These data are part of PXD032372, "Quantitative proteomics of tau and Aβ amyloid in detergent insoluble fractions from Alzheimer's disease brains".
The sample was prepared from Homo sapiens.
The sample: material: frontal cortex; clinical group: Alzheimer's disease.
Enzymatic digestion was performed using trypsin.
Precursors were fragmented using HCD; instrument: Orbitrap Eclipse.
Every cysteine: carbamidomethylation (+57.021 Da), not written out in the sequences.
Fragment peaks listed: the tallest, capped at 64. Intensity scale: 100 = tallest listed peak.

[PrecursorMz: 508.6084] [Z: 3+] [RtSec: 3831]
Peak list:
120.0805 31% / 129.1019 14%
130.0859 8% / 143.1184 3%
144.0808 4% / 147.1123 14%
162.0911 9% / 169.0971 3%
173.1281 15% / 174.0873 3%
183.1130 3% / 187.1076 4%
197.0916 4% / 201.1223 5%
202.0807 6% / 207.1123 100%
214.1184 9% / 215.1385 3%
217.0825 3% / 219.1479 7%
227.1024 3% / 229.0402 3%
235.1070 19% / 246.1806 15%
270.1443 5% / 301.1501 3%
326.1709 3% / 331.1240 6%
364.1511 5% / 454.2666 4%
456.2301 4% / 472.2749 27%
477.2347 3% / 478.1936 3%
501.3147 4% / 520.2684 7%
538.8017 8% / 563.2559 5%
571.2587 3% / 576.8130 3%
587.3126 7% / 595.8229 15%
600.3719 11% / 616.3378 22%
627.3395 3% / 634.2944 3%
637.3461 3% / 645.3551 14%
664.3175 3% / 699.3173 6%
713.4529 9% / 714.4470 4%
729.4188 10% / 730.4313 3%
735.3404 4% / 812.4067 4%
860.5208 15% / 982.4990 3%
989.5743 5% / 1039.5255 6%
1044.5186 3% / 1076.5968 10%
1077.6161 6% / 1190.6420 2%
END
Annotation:
147.1123	y_1
246.1806	y_2
472.2749	y_4
600.3719	y_5
713.4529	y_6
860.5208	y_7
1076.5968	y_9
538.8017	y_9^2+
1190.6420	y_10
595.8229	y_10^2+
645.3551	y_11^2+
235.1070	b_2
129.1019	y_1-18
130.0859	y_1-17
454.2666	y_4-18
587.3126	y_10-17^2+
207.1123	a_2
174.0873	int. NS-28
202.0807	int. NS
214.1184	int. VN
217.0825	int. SE
227.1024	int. PE
301.1501	int. VNS
326.1709	int. PEV
331.1240	int. NSE
364.1511	int. SEF
477.2347	int. SEFL
478.1936	int. NSEF
120.0805	immonium F
Possible identities: {"SFVNSEFLKPEVK": "very strong"}
Calculated monoisotopic mass: 1522.8031 Da | Backbone bonds with an ion: 9 of 12 | Protein match: Isoform Beta-II of Protein kinase C beta type (PRKCB, P05771-2) | Location: 660-672 | Observed mass: 1522.803 Da